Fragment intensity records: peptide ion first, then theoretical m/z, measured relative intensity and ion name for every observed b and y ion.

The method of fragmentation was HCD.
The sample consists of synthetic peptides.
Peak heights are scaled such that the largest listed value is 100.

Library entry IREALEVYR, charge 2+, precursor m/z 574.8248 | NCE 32
175.119 77 = y1 / 270.192 18 = b2 / 338.182 9 = y2 / 356.703 7 = b6++ / 399.235 9 = b3 /
406.237 3 = b7++ / 437.251 51 = y3 / 470.272 5 = b4 / 518.283 28 = y8++ / 583.356 15 = b5 /
679.377 19 = y5 / 712.399 96 = b6 / 750.414 39 = y6 / 811.467 60 = b7 / 879.457 100 = y7 /
974.531 41 = b8

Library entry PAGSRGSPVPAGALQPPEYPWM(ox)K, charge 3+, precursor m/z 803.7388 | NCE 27
147.113 3 = y1 / 169.097 4 = b2 / 226.119 9 = b3 / 294.148 3 = y2 / 405.217 7 = b9++ /
453.743 8 = b10++ / 469.252 3 = b5 / 483.723 7 = y7++ / 489.262 8 = b11++ / 517.773 36 = b12++ /
532.250 78 = y8++ / 553.291 86 = b13++ / 577.280 21 = y4 / 609.833 27 = b14++ / 613.305 4 = b7 /
673.862 32 = b15++ / 710.358 2 = b8 / 722.389 3 = b16++ / 800.895 5 = y14++ / 809.426 65 = b9 /
966.439 14 = y7 / 977.516 6 = b11 / 1034.538 6 = b12 / 1063.492 100 = y8 / 1105.575 20 = b13 /
1191.550 7 = y9 / 1218.659 17 = b14 / 1346.718 31 = b15 / 1432.693 2 = y12

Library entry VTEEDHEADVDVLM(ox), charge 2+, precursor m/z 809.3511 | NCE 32
166.053 99 = y1 / 201.123 6 = b2 / 279.137 73 = y2 / 378.206 2 = y3 / 513.704 3 = b9++ /
574.235 2 = b5 / 620.752 12 = b11++ / 670.286 1 = b12++ / 711.294 15 = b6 / 840.337 26 = b7 /
911.374 18 = b8 / 1026.401 36 = b9 / 1125.469 19 = b10 / 1240.496 100 = b11 / 1339.565 34 = b12 /
1452.649 9 = b13